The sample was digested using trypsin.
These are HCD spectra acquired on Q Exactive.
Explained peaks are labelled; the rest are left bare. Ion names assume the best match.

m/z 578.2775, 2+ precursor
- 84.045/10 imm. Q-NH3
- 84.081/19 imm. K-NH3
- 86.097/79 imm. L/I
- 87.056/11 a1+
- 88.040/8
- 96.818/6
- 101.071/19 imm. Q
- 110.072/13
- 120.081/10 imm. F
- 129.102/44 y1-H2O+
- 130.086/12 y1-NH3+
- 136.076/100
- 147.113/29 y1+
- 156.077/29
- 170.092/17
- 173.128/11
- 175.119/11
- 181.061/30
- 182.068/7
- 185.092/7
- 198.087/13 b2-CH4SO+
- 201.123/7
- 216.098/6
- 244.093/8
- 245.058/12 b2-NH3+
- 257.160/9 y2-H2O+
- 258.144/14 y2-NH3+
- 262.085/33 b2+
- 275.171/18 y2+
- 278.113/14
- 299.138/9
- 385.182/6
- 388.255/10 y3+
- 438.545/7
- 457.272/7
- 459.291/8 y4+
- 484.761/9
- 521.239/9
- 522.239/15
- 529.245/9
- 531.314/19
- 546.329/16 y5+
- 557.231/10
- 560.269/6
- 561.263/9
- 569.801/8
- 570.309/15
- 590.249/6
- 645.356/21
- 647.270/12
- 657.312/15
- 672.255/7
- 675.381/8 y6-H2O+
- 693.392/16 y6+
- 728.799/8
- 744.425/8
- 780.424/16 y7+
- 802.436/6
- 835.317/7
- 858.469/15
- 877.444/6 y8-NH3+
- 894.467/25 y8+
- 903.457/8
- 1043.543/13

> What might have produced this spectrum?
NM(+15.99)NSFSAIQK (99%)
Likely also present: IGQNVNPSSIK [z=2] - 531.314: y5+, 645.356: y6+, 744.425: y7+, 858.469: y8+, 1043.543: y10+